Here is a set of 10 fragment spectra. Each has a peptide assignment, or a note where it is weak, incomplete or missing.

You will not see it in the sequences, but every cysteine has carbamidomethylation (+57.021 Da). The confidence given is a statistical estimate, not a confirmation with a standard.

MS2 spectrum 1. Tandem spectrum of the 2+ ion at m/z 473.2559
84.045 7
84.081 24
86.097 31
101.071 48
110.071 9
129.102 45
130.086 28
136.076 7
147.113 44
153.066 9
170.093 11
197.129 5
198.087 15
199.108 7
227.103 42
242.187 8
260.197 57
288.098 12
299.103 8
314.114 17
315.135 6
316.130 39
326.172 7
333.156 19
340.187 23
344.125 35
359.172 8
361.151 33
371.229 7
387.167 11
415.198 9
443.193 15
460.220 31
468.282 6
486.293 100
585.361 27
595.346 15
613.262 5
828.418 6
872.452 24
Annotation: no assignments
Possible sequences: unknown

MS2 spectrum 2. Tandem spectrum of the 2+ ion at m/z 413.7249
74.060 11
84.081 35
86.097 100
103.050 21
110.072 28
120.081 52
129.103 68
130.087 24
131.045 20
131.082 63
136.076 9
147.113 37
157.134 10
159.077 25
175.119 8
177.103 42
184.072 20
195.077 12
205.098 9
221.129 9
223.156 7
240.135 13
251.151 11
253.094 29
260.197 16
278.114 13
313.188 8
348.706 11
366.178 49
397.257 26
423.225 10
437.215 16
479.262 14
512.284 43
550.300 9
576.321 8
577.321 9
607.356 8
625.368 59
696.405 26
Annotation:
mz,ion
147.113,y1 +K
260.197,y2 +I
397.257,y3 +H
512.284,y4 +D
625.368,y5 +L
313.188,y5 2+
696.405,y6 +A
348.706,y6 2+
129.103,y1-H2O
130.087,y1-NH3
607.356,y5-H2O
366.178,LDH internal
437.215,ALDH internal
479.262,LDHI internal
84.081,immonium K-NH3
86.097,immonium L/I
110.072,immonium H
Possible sequences:
1. (+42.01)-SALDHIK as its M+1 isotope, 90%
Modified residues: acetylation on the N-terminus
Molecular formula: C36H60N10O12
Theoretical neutral mass: 824.4392 Da

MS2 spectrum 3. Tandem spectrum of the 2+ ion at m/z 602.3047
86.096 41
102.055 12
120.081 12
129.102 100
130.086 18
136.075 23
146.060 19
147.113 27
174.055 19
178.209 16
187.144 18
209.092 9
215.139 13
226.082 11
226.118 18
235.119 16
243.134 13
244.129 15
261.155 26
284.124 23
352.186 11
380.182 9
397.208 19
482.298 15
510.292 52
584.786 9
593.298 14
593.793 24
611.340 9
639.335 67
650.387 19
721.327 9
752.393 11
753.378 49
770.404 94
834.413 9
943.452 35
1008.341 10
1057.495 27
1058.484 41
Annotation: no assignments
Possible sequences: unidentified

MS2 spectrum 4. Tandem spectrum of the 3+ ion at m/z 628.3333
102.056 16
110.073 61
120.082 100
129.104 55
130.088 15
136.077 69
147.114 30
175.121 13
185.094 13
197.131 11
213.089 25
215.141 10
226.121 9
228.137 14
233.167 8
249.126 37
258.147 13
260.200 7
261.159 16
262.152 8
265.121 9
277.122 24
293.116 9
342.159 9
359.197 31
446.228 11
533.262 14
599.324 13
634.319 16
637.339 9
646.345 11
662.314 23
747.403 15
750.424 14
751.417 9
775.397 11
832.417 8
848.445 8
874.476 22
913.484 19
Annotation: no assignments
Possible sequences: not identified

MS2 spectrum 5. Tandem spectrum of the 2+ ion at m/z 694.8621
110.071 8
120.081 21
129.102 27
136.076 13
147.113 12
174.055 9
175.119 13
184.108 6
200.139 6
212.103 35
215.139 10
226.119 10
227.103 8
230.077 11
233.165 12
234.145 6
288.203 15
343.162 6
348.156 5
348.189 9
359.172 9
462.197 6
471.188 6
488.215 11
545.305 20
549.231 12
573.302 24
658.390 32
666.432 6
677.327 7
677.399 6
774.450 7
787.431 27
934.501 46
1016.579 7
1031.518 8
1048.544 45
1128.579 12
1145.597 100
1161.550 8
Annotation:
mz,ion
175.119,y1 +R
288.203,y2 +L
545.305,y4 +QE
658.390,y5 +I
787.431,y6 +E
934.501,y7 +F
1048.544,y8 +N
1145.597,y9 +P
573.302,y9 2+
1031.518,y8-NH3
1128.579,y9-NH3
215.139,a2
184.108,PN-CO internal
212.103,PN internal
359.172,PNF internal
488.215,PNFE internal
120.081,immonium F
Possible sequences:
1. (+42.01)-SIPNFEIQELR as its M+1 isotope, 90%
Modified residues: acetylation on the N-terminus
Molecular formula: C62H98N16O20
Theoretical neutral mass: 1386.7143 Da

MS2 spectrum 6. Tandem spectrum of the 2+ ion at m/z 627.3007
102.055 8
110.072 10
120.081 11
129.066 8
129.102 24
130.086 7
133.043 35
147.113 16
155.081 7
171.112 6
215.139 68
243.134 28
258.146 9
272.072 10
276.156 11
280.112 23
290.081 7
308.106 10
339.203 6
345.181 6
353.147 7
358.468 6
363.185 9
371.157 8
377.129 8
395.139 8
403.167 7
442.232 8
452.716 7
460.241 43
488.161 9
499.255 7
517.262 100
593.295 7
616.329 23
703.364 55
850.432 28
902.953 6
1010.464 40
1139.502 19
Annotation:
mz,ion
147.113,y1 +K
276.156,y2 +E
363.185,y3 +S
460.241,y4 +P
517.262,y5 +G
616.329,y6 +V
703.364,y7 +S
850.432,y8 +F
1010.464,y9 +C
1139.502,y10 +E
243.134,b2 +IE
403.167,b3 +C
129.102,y1-H2O
130.086,y1-NH3
258.146,y2-H2O
345.181,y3-H2O
442.232,y4-H2O
499.255,y5-H2O
215.139,a2
155.081,GP internal
272.072,EC-H2O internal
280.112,CF-CO internal
290.081,EC internal
308.106,CF internal
371.157,GPSE internal
377.129,CFS-H2O internal
395.139,CFS internal
102.055,immonium E
120.081,immonium F
133.043,immonium C(cam)
Possible sequences:
1. IECFSVGPSEK as its M+1 isotope, 99%
Modified residues: only the fixed ones
Molecular formula: C54H85N13O19S
Theoretical neutral mass: 1251.5805 Da

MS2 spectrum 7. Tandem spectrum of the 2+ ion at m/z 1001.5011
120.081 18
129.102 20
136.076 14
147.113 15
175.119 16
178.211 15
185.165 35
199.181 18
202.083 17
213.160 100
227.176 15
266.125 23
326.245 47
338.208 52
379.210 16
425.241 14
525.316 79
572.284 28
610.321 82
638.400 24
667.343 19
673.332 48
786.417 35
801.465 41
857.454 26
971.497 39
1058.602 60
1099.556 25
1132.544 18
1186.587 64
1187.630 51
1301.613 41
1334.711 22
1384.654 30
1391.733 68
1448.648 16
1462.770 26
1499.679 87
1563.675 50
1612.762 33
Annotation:
mz,ion
175.119,y1 +R
572.284,y4 +SYF
673.332,y5 +T
786.417,y6 +L
857.454,y7 +A
971.497,y8 +N
1099.556,y9 +Q
1186.587,y10 +S
1301.613,y11 +D
1448.648,y12 +M(+15.99)
1563.675,y13 +D
213.160,b2 +VL
326.245,b3 +L
1384.654,y12-CH4SO
1499.679,y13-CH4SO
1612.762,y14-CH4SO
185.165,a2
199.181,LL-CO internal
227.176,LL internal
120.081,immonium F
136.076,immonium Y
Possible sequences:
1. VLLIDM(+15.99)DSQNALTSYFR, 99%
Modified residues: oxidation on M6
Molecular formula: C88H140N22O29S
Theoretical neutral mass: 2000.9877 Da

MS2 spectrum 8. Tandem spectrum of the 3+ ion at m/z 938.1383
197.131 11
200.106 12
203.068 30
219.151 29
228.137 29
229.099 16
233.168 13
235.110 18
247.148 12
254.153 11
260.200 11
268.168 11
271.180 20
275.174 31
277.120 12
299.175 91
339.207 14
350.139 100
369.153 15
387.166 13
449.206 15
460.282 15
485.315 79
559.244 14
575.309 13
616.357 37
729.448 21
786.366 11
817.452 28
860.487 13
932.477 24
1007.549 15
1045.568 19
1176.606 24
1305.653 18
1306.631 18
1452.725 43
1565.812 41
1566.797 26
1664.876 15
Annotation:
mz,ion
260.200,y2 +LK
460.282,y4 +EA
575.309,y5 +D
817.452,y7 +NK
932.477,y8 +D
1045.568,y9 +L
1176.606,y10 +M
1305.653,y11 +E
1452.725,y12 +F
1565.812,y13 +L
1664.876,y14 +V
203.068,b2 +SD
350.139,b3 +F
449.206,b4 +V
200.106,QA internal
219.151,FV-CO internal
228.137,VQ internal
229.099,NN internal
247.148,FV internal
277.120,FE internal
299.175,VQA internal
387.166,NNSA internal
1566.797,y13 isotope
Possible sequences:
1. SDFVQALNNSAVLFEMLDNKDEALK as its M+1 isotope, 35%
2. SDFVQALN(+0.98)NSAVLFEMLDNKDEALK, 25%
3. SDFVQALNN(+0.98)SAVLFEMLDNKDEALK, 25%
4. SDFVQ(+0.98)ALNNSAVLFEMLDNKDEALK, 5%

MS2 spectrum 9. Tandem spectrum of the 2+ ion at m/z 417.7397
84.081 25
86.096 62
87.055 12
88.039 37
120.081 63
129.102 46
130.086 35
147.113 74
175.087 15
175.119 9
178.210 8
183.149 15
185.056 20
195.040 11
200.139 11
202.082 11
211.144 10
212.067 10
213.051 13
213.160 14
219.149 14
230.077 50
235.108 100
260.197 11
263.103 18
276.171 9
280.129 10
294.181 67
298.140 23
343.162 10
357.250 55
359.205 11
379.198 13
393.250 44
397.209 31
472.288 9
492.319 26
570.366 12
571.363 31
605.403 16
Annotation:
mz,ion
147.113,y1 +K
294.181,y2 +F
393.250,y3 +V
492.319,y4 +V
605.403,y5 +L
230.077,b2 +N(+0.98)N
343.162,b3 +L
129.102,y1-H2O
130.086,y1-NH3
276.171,y2-H2O
212.067,b2-H2O
213.051,b2-NH3
88.039,a1
202.082,a2
213.160,LV internal
84.081,immonium K-NH3
86.096,immonium L/I
87.055,immonium N
120.081,immonium F
Possible sequences:
1. N(+0.98)NLVVFK, 65%
2. NN(+0.98)LVVFK, 35%

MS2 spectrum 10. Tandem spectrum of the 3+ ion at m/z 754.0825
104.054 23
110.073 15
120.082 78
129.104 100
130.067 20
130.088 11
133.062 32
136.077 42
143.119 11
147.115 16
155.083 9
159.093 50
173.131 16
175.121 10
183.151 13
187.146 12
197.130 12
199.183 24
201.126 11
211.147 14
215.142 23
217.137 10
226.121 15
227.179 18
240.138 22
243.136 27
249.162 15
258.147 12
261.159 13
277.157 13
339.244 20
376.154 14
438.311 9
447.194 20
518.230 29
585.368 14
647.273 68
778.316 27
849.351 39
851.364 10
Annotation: no assignments
Possible sequences: no confident match

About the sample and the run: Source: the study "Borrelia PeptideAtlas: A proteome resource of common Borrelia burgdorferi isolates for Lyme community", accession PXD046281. Sample source (organism): Borreliella burgdorferi. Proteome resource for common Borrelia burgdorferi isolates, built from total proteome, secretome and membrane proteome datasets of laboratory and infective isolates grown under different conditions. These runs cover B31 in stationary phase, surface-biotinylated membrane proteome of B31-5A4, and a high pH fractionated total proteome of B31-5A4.